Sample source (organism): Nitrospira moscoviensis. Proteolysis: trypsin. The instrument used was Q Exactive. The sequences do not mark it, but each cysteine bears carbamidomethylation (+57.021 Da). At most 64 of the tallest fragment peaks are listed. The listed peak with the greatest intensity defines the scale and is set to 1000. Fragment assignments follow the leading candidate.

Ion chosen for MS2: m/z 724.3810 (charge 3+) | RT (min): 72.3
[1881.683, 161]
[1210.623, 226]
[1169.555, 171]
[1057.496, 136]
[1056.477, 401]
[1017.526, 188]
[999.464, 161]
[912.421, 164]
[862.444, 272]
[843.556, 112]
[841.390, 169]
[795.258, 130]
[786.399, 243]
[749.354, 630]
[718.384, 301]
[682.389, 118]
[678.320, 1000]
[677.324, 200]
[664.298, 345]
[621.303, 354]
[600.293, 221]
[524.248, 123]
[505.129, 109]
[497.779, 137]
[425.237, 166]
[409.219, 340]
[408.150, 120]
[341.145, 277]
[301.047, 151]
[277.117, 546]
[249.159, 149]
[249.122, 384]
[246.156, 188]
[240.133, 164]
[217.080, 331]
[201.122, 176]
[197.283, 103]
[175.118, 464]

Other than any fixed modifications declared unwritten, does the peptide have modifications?
Negative.

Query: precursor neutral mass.
2170.121 Da, the result of (m/z minus 1.00728) times 3.

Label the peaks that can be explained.
y1 175.118, y3 409.219, y4 524.248, y5 621.303, y6 678.320, y7 749.354, y8 862.444, b2 217.080, b7 786.399, b11 1210.623, prec-H2O 3+ 718.384, int AGPD 341.145, int PLVD 425.237

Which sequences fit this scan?
SELAQKEPLVDVLAGPDAYR
Reliability: 99%

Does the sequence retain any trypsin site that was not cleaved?
1, located after K6.

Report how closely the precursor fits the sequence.
The m/z should be 724.3829 in theory, so the error is -2.7 ppm.

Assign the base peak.
m/z 678.320 corresponds to y6, i.e. the last 6 residues (GPDAYR), charge 1+.

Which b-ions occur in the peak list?
b2, b7 and b11.